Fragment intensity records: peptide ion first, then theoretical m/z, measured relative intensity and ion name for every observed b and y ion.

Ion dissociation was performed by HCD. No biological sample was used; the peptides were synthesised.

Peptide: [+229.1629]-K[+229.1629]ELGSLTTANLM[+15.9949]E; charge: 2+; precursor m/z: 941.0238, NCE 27
{295.096, 34} (y2), {408.180, 14} (y3)
{522.223, 8} (y4), {543.850, 4} (b6²⁺)
{587.428, 5} (b1), {593.260, 4} (y5)
{594.374, 8} (b7²⁺), {644.897, 13} (b8²⁺)
{680.416, 30} (b9²⁺), {694.308, 3} (y6)
{716.471, 5} (b2), {737.438, 100} (b10²⁺)
{793.980, 90} (b11²⁺), {795.355, 3} (y7)
{829.555, 5} (b3), {867.497, 44} (b12²⁺)
{886.576, 3} (b4), {973.608, 4} (b5)
{1086.692, 7} (b6), {1187.740, 8} (b7)
{1288.788, 5} (b8), {1359.825, 8} (b9)
{1473.868, 5} (b10), {1586.952, 3} (b11)

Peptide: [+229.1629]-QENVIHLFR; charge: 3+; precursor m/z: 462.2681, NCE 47
{120.081, 17} (imm F), {175.119, 49} (y1)
{286.669, 12} (y4²⁺), {322.187, 23} (y2)
{358.229, 70} (b1), {435.271, 35} (y3)
{487.271, 91} (b2), {572.330, 29} (y4)
{601.314, 100} (b3), {685.414, 6} (y5)
{700.383, 10} (b4)

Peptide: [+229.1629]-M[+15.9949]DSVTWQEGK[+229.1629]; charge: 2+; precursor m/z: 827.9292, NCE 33
{376.276, 26} (y1), {377.206, 17} (b1)
{433.297, 100} (y2), {492.233, 30} (b2)
{562.340, 48} (y3), {579.265, 13} (b3)
{678.333, 17} (b4), {690.398, 57} (y4)
{779.381, 13} (b5), {876.478, 57} (y5)
{965.460, 9} (b6), {977.525, 52} (y6)
{1076.594, 13} (y7), {1163.626, 39} (y8)
{1222.561, 9} (b8), {1278.653, 17} (y9)

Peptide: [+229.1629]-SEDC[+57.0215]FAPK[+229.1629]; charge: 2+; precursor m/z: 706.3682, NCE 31
{317.202, 11} (b1), {376.276, 8} (y1)
{446.245, 15} (b2), {473.328, 100} (y2)
{544.366, 23} (y3), {561.272, 75} (b3)
{691.434, 7} (y4), {721.302, 15} (b4)
{851.465, 51} (y5), {868.371, 22} (b5)
{939.408, 76} (b6), {966.492, 15} (y6)
{1095.534, 7} (y7)

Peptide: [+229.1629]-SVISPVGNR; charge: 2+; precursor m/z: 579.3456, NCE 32
{175.119, 44} (y1), {289.162, 3} (y2)
{317.202, 39} (b1), {346.183, 6} (y3)
{416.271, 50} (b2), {445.252, 2} (y4)
{529.355, 57} (b3), {542.305, 28} (y5)
{616.387, 100} (b4), {629.337, 45} (y6)
{713.440, 3} (b5), {742.421, 51} (y7)
{812.508, 46} (b6), {841.489, 41} (y8)
{869.529, 23} (b7), {983.572, 30} (b8)

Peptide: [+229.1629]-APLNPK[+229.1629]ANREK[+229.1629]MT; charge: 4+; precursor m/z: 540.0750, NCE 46
{120.066, 2} (y1), {251.106, 1} (y2)
{301.207, 100} (b1), {398.260, 11} (b2)
{447.257, 2} (y5²⁺), {504.279, 2} (y6²⁺)
{511.344, 27} (b3), {511.638, 4} (y9³⁺)
{517.312, 2} (b10³⁺), {539.797, 4} (y7²⁺)
{549.652, 2} (y10³⁺), {575.871, 3} (b7²⁺)
{608.364, 10} (y3), {619.698, 22} (y12³⁺)
{625.387, 27} (b4), {632.893, 3} (b8²⁺)
{737.406, 9} (y4), {766.953, 6} (y9²⁺)
{775.464, 3} (b10²⁺), {823.974, 3} (y10²⁺)
{929.043, 3} (y12²⁺)

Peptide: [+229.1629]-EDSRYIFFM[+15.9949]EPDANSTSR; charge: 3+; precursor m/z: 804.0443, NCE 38
{175.119, 31} (y1), {262.151, 9} (y2)
{359.190, 23} (b4²⁺), {363.199, 5} (y3)
{424.199, 12} (y8²⁺), {440.722, 10} (b5²⁺)
{450.231, 7} (y4), {474.240, 77} (b2)
{497.264, 18} (b6²⁺), {561.272, 5} (b3)
{564.274, 7} (y5), {570.798, 24} (b7²⁺)
{635.311, 100} (y6), {644.332, 24} (b8²⁺)
{717.373, 3} (b4), {717.850, 7} (b9²⁺)
{782.371, 13} (b10²⁺), {847.390, 76} (y8)
{880.436, 3} (b5), {888.411, 11} (b12²⁺)
{923.930, 3} (b13²⁺), {968.947, 4} (y16²⁺)
{980.951, 2} (b14²⁺), {1140.589, 3} (b7)

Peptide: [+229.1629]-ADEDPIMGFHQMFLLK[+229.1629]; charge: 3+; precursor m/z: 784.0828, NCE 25
{301.207, 2} (b1), {376.276, 40} (y1)
{416.234, 8} (b2), {489.360, 36} (y2)
{504.809, 2} (y6²⁺), {545.277, 3} (b3)
{573.339, 33} (y7²⁺), {602.444, 30} (y3)
{646.873, 7} (y8²⁺), {660.304, 80} (b4)
{671.819, 48} (b10²⁺), {675.384, 11} (y9²⁺)
{735.848, 100} (b11²⁺), {740.904, 15} (y10²⁺)
{749.512, 55} (y4), {757.357, 3} (b5)
{801.368, 66} (b12²⁺), {845.972, 97} (y12²⁺)
{870.441, 14} (b6), {874.902, 48} (b13²⁺)
{880.553, 57} (y5), {903.486, 3} (y13²⁺)
{931.444, 41} (b14²⁺), {968.007, 7} (y14²⁺)
{987.986, 24} (b15²⁺), {1001.481, 12} (b7)
{1008.611, 39} (y6), {1025.521, 2} (y15²⁺)
{1058.503, 15} (b8), {1145.670, 11} (y7)
{1205.571, 29} (b9), {1342.630, 5} (b10)
{1349.760, 4} (y9), {1480.801, 2} (y10)

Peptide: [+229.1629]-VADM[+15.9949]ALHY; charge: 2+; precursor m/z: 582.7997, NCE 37
{182.081, 3} (y1), {319.140, 94} (y2)
{329.239, 19} (b1), {400.276, 13} (b2)
{432.224, 4} (y3), {492.263, 4} (b7²⁺)
{503.261, 3} (y4), {515.303, 90} (b3)
{650.297, 1} (y5), {662.338, 51} (b4)
{733.375, 100} (b5), {846.459, 54} (b6)

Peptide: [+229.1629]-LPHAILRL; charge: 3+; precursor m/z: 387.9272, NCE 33
{288.203, 8} (y2), {289.187, 42} (b3²⁺)
{324.705, 10} (b4²⁺), {343.254, 100} (b1)
{361.737, 3} (y6²⁺), {381.247, 2} (b5²⁺)
{401.287, 28} (y3), {410.264, 3} (y7²⁺)
{440.307, 38} (b2), {514.371, 29} (y4)
{577.366, 4} (b3), {585.408, 52} (y5)
{722.467, 5} (y6)

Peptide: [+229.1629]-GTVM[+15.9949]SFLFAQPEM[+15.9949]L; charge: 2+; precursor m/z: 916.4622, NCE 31
{279.137, 40} (y2), {388.239, 2} (b2)
{408.180, 6} (y3), {487.308, 7} (b3)
{505.233, 100} (y4), {633.291, 3} (y5)
{634.343, 5} (b4), {721.375, 6} (b5)
{868.444, 21} (b6), {981.528, 28} (b7)
{1128.596, 21} (b8), {1199.633, 23} (b9)
{1327.692, 37} (b10)

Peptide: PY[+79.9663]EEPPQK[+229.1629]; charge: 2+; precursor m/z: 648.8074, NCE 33
{341.090, 27} (b2), {349.724, 25} (y4²⁺)
{376.276, 10} (y1), {470.132, 27} (b3)
{504.334, 5} (y2), {599.175, 66} (b4)
{600.281, 1} (y7²⁺), {601.387, 27} (y3)
{696.228, 6} (b5), {698.440, 100} (y4)
{827.482, 8} (y5), {956.525, 9} (y6)
{1199.555, 3} (y7)

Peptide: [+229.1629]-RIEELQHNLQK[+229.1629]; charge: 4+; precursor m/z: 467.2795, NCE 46
{193.639, 7} (b1²⁺), {250.181, 2} (b2²⁺)
{314.703, 31} (b3²⁺), {366.234, 5} (y4²⁺)
{370.559, 2} (y7³⁺), {376.276, 71} (y1)
{379.224, 100} (b4²⁺), {386.271, 11} (b1)
{417.233, 4} (b8³⁺), {435.766, 38} (b5²⁺)
{499.355, 1} (b2), {499.795, 88} (b6²⁺)
{504.334, 44} (y2), {555.335, 2} (y7²⁺)
{568.325, 5} (b7²⁺), {617.418, 16} (y3)
{625.346, 3} (b8²⁺), {628.398, 14} (b3)
{731.461, 6} (y4), {757.441, 47} (b4)
{870.525, 28} (b5), {998.583, 21} (b6)